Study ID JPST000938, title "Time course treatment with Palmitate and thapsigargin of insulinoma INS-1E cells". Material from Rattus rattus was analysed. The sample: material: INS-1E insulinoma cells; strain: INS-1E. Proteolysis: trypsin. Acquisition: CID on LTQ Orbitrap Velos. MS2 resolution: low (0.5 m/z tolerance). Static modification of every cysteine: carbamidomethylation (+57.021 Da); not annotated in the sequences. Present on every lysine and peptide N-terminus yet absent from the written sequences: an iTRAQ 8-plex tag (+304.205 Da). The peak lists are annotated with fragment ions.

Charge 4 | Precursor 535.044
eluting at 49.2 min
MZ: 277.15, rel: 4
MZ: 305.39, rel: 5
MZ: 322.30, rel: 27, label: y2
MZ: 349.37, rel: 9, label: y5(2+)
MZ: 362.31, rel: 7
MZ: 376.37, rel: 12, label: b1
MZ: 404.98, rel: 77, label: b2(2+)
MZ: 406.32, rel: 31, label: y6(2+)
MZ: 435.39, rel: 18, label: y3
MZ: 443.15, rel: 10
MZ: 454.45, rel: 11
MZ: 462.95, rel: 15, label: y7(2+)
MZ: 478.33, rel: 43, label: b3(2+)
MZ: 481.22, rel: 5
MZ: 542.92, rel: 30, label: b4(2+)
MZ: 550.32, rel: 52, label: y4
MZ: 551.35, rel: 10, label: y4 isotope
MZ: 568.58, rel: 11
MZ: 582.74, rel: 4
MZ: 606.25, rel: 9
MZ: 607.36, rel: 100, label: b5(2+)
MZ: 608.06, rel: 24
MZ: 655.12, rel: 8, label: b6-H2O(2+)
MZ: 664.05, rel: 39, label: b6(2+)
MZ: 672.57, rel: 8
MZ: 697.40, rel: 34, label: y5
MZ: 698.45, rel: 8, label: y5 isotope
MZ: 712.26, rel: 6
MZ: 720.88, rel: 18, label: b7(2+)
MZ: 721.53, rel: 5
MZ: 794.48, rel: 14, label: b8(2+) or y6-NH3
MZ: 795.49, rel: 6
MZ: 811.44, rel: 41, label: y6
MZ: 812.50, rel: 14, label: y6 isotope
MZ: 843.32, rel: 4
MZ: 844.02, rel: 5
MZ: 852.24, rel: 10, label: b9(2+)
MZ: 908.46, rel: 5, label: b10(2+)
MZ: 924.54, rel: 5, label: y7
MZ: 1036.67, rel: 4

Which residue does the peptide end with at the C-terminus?
Arginine, symbol R.

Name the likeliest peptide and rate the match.
AKFEELNM[Oxidation]DLFR
Reliability: near certain, 99%
Not ruled out: none

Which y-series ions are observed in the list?
y2, y3, y4, y5, y6 and y7.

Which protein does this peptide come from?
Endoplasmic reticulum chaperone BiP (Hspa5, P06761, Rattus norvegicus), residues 325 to 336.